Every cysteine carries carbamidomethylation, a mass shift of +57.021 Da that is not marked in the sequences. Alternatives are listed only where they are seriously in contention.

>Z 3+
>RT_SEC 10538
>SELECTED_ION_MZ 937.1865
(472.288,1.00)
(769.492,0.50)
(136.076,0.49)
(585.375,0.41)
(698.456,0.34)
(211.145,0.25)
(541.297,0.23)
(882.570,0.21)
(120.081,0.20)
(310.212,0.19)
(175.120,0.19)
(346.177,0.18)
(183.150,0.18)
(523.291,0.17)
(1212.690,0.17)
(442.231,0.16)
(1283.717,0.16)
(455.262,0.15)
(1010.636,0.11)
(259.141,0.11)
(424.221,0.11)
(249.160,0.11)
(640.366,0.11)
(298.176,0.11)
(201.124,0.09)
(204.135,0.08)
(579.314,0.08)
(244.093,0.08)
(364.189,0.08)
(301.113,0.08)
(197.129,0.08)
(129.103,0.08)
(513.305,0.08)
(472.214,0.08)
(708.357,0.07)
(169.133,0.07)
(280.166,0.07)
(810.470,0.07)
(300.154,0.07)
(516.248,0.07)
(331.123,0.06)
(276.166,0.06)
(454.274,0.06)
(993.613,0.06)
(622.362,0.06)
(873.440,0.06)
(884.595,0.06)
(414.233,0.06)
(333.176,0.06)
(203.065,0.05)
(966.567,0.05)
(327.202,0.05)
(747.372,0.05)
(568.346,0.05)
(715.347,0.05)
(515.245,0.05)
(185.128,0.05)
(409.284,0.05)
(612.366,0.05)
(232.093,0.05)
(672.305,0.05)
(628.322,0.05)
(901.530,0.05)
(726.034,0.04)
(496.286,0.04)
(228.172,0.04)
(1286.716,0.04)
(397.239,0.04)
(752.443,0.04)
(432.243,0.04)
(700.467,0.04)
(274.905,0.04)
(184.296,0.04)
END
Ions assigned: 472.288: y4 | 769.492: y7 | 585.375: y5 | 698.456: y6 | 211.145: int PL | 541.297: b6 | 882.570: y8 | 120.081: imm(F) | 310.212: int PLV | 175.120: y1 | 183.150: int PL-CO | 523.291: b6-H2O | 1212.690: y11 | 442.231: b5 | 1283.717: y12 | 455.262: y4-NH3 | 1010.636: y9 | 259.141: y2-NH3 | 424.221: b5-H2O | 640.366: b7 | 298.176: int SPL | 201.124: int VT | 244.093: int EN | 301.113: int GEN | 197.129: int PV | 513.305: a6 | 169.133: int PV-CO | 280.166: int SPL-H2O | 810.470: b9 | 331.123: int SDQ | 276.166: y2 | 454.274: y4-H2O | 993.613: y9-NH3 | 622.362: b7-H2O | 414.233: a5 | 203.065: int SD | 966.567: b11 | 327.202: int VGLG | 568.346: y5-NH3 | 185.128: int LA | 409.284: int PLVV | 232.093: b3
Peptide candidates:
  SGSPLVVGLGVGENFLASDQLALLPVTR (confidence 99%)
Modified residues: none
Chemical formula: C126H209N33O39
Monoisotopic mass: 2808.5385 Da
Share of listed intensity explained: 73%
Organism: Proteus mirabilis
Observed mass: 2808.538 Da

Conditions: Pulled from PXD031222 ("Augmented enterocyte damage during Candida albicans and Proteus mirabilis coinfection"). The study covers Candida albicans and Proteus mirabilis HI4320. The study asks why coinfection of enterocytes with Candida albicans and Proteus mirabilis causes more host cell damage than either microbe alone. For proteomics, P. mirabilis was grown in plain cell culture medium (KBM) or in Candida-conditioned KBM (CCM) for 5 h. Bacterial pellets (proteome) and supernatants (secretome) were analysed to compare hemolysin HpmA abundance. Sample details: strain: HI4320; medium: KBM cell culture medium; treatment: none (unconditioned medium); time: 5 h. Enzyme used for proteolysis: trypsin. Mass spectrometer used: Q Exactive HF.